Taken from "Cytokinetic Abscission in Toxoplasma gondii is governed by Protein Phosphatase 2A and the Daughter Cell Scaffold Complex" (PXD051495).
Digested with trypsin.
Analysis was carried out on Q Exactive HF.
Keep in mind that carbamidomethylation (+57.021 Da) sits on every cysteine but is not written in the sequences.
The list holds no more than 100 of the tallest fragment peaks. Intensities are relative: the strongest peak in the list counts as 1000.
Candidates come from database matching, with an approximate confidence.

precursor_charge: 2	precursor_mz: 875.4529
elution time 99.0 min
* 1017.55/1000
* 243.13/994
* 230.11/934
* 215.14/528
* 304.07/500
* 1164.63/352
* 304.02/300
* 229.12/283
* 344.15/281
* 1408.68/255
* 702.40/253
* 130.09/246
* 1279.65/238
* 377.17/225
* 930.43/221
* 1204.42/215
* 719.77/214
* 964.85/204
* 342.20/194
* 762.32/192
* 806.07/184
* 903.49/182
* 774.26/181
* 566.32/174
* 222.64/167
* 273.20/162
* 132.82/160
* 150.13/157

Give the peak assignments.
377.17 y(3)+, 702.40 y(6)+, 1017.55 y(9)+, 1164.63 y(10)+, 1279.65 y(11)+, 1408.68 y(12)+, 243.13 b(2)+, 342.20 b(3)+, 130.09 y(1)-NH3+, 903.49 y(8)-NH3+, 215.14 a(2)+, 229.12 internal-EV

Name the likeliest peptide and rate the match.
IEVEDFPAFIVIDDK
How sure: very high

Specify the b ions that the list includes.
b2 and b3.